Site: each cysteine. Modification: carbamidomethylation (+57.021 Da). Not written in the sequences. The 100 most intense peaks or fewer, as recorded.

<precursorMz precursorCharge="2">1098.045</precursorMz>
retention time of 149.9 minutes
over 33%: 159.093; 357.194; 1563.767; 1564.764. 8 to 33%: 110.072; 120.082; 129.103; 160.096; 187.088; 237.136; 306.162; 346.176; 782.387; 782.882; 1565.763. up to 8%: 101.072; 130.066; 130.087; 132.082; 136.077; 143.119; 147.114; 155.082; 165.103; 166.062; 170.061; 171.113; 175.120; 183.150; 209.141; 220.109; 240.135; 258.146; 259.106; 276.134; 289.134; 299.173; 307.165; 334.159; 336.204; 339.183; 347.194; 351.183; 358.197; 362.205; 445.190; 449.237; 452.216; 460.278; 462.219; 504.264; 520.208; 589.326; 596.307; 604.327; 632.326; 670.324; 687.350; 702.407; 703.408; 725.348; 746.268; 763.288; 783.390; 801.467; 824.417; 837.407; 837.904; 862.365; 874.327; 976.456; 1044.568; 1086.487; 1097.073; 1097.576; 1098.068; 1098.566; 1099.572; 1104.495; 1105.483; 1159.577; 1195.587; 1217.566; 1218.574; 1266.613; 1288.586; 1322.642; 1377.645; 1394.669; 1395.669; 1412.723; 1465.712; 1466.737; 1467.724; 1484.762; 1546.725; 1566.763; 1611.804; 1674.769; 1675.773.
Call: GLWFQPGSYDNEVLELAEK
Probability: 0.99
Mods: none; Share of listed intensity explained: 64%; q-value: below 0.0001; Source protein: CoA-binding domain-containing protein (CAALFM_C112140WA, Q5A3M0); Species: Candida albicans; Neutral mass: 2194.075 Da; Order not shown by the fragments: G1-L2, P6-S8, N11-E12, A17-E18
Identified fragments:
imm. W: 159.09
y_14: 1563.77
b_3: 357.19
y_14 isotope: 1564.76
y_1-18: 129.10
imm. F: 120.08
y_14 2nd isotope: 1565.76
WF-28 internal: 306.16
y_14^2+ isotope: 782.88
imm. W isotope: 160.10
y_14^2+: 782.39
y_6: 702.41
b_3 isotope: 358.20
b_4: 504.26
imm. Y: 136.08
y_3: 347.19
WF internal: 334.16
FQ internal: 276.13
WFQ internal: 462.22
y_1: 147.11
y_4: 460.28
imm. Q: 101.07
y_5: 589.33
PG internal: 155.08
b_2: 171.11
y_14 3rd isotope: 1566.76
y_10: 1159.58
y_13-17^2+: 725.35
y_15-18^2+: 837.41
y_7: 801.47
PGSYD internal: 520.21
y_14^2+ 2nd isotope: 783.39
a_2: 143.12
y_1-17: 130.09
y_11: 1322.64
b_5: 632.33
y_6 isotope: 703.41
y_15-18^2+ isotope: 837.90
b_3-18: 339.18
y_14-17: 1546.73
y_2-18: 258.15
WF-28 internal isotope: 307.17
y_9: 1044.57
a_5: 604.33

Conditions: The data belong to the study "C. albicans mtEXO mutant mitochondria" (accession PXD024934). Species: Candida albicans. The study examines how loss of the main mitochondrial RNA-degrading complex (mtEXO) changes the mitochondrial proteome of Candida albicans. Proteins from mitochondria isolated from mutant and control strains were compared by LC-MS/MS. Sample details: material: isolated mitochondria; extract: FASP trypsin digest. Enzyme: trypsin. Instrument used: LTQ Orbitrap Elite. Fragmentation used: HCD.